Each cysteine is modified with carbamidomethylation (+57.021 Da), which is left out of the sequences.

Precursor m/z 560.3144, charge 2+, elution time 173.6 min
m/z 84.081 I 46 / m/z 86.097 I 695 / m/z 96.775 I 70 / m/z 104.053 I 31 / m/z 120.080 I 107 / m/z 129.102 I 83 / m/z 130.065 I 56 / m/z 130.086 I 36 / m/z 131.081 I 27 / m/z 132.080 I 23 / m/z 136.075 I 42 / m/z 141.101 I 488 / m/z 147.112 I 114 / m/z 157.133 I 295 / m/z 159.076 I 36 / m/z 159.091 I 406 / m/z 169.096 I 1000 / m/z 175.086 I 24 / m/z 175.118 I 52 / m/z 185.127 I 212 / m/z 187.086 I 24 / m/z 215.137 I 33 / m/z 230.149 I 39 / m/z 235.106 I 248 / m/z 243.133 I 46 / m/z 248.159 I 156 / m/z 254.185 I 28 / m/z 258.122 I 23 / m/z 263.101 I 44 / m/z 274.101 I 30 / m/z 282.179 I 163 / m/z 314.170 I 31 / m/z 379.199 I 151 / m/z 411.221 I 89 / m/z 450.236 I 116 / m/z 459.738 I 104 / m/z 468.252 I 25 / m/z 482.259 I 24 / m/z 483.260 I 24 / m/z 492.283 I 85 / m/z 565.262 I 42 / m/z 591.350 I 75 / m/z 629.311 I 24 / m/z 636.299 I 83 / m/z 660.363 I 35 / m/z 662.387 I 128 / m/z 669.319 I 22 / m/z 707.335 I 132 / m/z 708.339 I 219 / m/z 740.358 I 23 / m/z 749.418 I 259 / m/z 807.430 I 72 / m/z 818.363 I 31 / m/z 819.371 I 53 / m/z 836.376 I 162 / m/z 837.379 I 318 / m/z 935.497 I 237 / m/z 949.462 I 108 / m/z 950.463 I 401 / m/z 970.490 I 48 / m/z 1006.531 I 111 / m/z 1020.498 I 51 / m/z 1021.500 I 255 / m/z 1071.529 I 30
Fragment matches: y1 +K (147.112); y2 +T (248.159); y3 +M (379.199); y4 +I (492.283); y5 +V (591.350); y6 +A (662.387); y7 +S (749.418); y8 +W (935.497); y8^2 (468.252); y9 +A (1006.531); b2 +IA (185.127); y1-H2O (129.102); y1-NH3 (130.086); y2-H2O (230.149); y8-NH3^2 (459.738); a2 (157.133); immonium K-NH3 (84.081); immonium L/I (86.097); immonium M (104.053); immonium W (159.091)
ID: IAWSAVIMTK, high, 99%
Modifications: none
Monoisotopic mass: 1118.6158 Da
Mass error: -1.4 ppm
Explained intensity: 40%
Cleavages seen: 9 of 9
Observed mass: 1118.614 Da
Order not fixed by the main ion series: none

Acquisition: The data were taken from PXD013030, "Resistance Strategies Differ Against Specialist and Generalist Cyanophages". Enzyme used for proteolysis: trypsin. MS/MS on Q Exactive, fragmentation by HCD.